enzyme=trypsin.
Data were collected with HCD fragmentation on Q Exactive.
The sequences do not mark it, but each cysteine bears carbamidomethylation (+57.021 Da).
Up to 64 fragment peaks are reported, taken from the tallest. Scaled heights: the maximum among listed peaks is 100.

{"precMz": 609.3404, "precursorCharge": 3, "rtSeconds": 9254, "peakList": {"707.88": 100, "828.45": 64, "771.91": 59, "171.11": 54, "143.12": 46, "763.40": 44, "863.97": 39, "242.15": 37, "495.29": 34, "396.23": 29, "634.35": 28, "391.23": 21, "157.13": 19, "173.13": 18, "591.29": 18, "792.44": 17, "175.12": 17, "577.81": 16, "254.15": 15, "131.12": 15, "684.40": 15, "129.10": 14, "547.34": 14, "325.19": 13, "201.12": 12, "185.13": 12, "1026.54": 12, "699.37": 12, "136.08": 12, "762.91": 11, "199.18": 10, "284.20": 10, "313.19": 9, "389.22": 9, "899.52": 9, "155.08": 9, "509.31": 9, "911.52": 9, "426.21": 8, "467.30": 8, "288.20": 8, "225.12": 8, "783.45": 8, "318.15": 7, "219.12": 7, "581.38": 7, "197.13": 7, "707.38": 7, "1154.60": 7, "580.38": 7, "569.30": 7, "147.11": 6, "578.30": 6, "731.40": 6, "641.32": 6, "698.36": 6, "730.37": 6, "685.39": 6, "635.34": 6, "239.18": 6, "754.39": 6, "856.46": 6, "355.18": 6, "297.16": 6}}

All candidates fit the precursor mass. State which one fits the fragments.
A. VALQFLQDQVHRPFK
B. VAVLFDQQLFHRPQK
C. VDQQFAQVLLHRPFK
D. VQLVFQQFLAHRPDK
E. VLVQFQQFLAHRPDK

Candidate A. Matches among the b and y ions: 16 for A, 4 for B, 5 for C, 2 for D and 2 for E.

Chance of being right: 99%
Assigned peaks:
147.11,y1
391.23,y3
547.34,y4
684.40,y5
783.45,y6
911.52,y7
1026.54,y8
1154.60,y9
577.81,y9^2
634.35,y10^2
707.88,y11^2
771.91,y12^2
828.45,y13^2
863.97,y14^2
171.11,b2
284.20,b3
129.10,y1-H2O
569.30,y9-NH3^2
699.37,y11-NH3^2
762.91,y12-H2O^2
763.40,y12-NH3^2
143.12,a2
157.13,int(AL-CO)
185.13,int(AL)
242.15,int(LQ)
313.19,int(ALQ)
389.22,int(LQF)